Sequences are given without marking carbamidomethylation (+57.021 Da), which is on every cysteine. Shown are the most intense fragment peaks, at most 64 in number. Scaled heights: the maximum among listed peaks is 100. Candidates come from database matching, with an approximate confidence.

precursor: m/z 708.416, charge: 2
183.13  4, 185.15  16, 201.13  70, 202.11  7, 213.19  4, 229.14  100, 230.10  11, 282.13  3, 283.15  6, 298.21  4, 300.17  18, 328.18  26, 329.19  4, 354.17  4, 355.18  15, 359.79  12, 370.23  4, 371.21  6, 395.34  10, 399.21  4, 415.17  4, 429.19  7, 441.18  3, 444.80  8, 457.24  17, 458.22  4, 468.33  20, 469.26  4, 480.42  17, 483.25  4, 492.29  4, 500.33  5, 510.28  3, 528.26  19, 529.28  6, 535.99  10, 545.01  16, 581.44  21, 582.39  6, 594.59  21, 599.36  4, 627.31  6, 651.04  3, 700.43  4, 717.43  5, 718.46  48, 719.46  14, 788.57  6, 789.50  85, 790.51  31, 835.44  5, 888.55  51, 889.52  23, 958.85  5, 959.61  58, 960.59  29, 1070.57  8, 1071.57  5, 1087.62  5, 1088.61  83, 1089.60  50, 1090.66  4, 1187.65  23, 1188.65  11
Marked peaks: 185.15 (y1 +R(+10)), 298.21 (y2 +I), 355.18 (y3 +G), 468.33 (y4 +L), 581.44 (y5 +I), 718.46 (y6 +H), 359.79 (y6^2+), 789.50 (y7 +A), 395.34 (y7^2+), 888.55 (y8 +V), 444.80 (y8^2+), 959.61 (y9 +A), 480.42 (y9^2+), 1088.61 (y10 +E), 545.01 (y10^2+), 1187.65 (y11 +V), 594.59 (y11^2+), 651.04 (y12^2+ +L), 229.14 (b2 +DL), 328.18 (b3 +V), 457.24 (b4 +E), 528.26 (b5 +A), 627.31 (b6 +V), 835.44 (b8 +AH), 1070.57 (y10-H2O), 535.99 (y10-H2O^2+), 510.28 (b5-H2O), 201.13 (a2), 300.17 (a3), 429.19 (a4), 500.33 (a5), 599.36 (a6), 458.22 (b4 M+1), 469.26 (y4 M+1), 529.28 (b5 M+1), 582.39 (y5 M+1), 719.46 (y6 M+1), 790.51 (y7 M+1), 889.52 (y8 M+1), 960.59 (y9 M+1), 1089.60 (y10 M+1), 1188.65 (y11 M+1)
Candidate peptides:
1. DLVEAVAHILGIR(+10), 0.99
Modifications: a heavy SILAC label on R13
Molecular formula: C57[13C]6H108N14[15N]4O18
Theoretical neutral mass: 1414.8172 Da
Share of listed intensity explained: 90%
Precursor neutral mass: 1414.817 Da
Stretches of unproven order: none

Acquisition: The sample material stems from Homo sapiens. For these measurements the instrument was Orbitrap Fusion. Expect fragment mass errors of up to 0.5 m/z.